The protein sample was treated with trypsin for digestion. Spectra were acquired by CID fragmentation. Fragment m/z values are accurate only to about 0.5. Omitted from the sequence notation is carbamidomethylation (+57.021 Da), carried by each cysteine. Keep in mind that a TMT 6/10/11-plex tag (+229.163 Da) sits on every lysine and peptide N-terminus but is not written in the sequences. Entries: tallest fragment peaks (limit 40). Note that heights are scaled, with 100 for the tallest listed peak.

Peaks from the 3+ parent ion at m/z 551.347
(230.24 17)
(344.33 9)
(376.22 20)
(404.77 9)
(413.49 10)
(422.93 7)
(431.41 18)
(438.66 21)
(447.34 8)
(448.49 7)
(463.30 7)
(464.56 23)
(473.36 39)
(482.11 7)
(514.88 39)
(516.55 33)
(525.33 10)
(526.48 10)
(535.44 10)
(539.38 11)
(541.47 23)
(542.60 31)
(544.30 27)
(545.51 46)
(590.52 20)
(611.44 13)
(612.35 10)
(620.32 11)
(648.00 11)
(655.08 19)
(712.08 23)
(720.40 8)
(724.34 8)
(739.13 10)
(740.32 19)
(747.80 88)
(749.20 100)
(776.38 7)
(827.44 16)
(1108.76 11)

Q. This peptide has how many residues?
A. Residues: 11.

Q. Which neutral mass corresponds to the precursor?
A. It comes to 1651.019 Da, via (m/z − 1.00728) × 3.

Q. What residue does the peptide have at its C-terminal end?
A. K (lysine).

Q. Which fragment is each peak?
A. 344.33 (b(1)) | 376.22 (y(1)) | 413.49 (y(5)^2) | 473.36 (y(2)) | 544.30 (b(3)) | 545.51 (precursor-H2O^3) | 590.52 (b(9)^2) | 611.44 (y(9)^2 or y(3)-H2O) | 655.08 (y(10)^2) | 740.32 (b(5)) | 827.44 (b(6)) | 1108.76 (y(8))

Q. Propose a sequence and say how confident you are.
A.
#1 NSIPVSPVRPK, probability 0.99

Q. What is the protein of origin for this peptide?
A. SH3 and PX domain-containing protein 2A (SH3PXD2A, Q5TCZ1), residues 1051 to 1061.